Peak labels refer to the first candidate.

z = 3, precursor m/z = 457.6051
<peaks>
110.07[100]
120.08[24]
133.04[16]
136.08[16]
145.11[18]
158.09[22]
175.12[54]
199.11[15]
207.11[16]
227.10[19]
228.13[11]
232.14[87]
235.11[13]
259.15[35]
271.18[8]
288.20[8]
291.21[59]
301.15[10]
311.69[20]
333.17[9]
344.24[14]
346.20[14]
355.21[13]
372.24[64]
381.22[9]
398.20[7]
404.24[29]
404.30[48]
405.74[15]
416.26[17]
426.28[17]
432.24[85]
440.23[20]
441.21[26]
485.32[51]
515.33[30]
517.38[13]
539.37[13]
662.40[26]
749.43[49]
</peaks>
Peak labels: 175.12 -> y1 +R; 288.20 -> y2 +L; 416.26 -> y3 +Q; 515.33 -> y4 +V; 662.40 -> y5 +F; 749.43 -> y6 +S; 259.15 -> b1 +(itraq4)-N; 372.24 -> b2 +I; 485.32 -> b3 +L; 311.69 -> b4^2 +H; 355.21 -> b5^2 +S; 158.09 -> y1-17; 271.18 -> y2-17; 346.20 -> b5-18^2; 344.24 -> a2; 207.11 -> internal SF-28; 228.13 -> internal VQ; 235.11 -> internal SF; 110.07 -> immonium H; 120.08 -> immonium F; 145.11 -> cleaved tag
Top candidate: (itraq4)-NILHSFVQLR [99%]
Mods: an iTRAQ 4-plex tag on the N-terminus; Formula: C60[13C]3H103N18[15N]O15; Calculated mass: 1369.7952 Da; Mass error: -1.3 ppm; Explained intensity: 54%; Bond coverage: 9 of 9; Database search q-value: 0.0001; Protein's organism: Mus musculus; Neutral mass: 1369.793 Da; Order taken from the database: none

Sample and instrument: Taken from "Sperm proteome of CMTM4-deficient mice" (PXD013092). Source species: Mus musculus. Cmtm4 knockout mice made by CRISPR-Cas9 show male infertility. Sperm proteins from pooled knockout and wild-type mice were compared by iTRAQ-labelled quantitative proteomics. Sample details: material: sperm; itraq mix: Cmtm4 knockout and wild type. Enzymatic digestion was performed using trypsin. MS instrument: Q Exactive.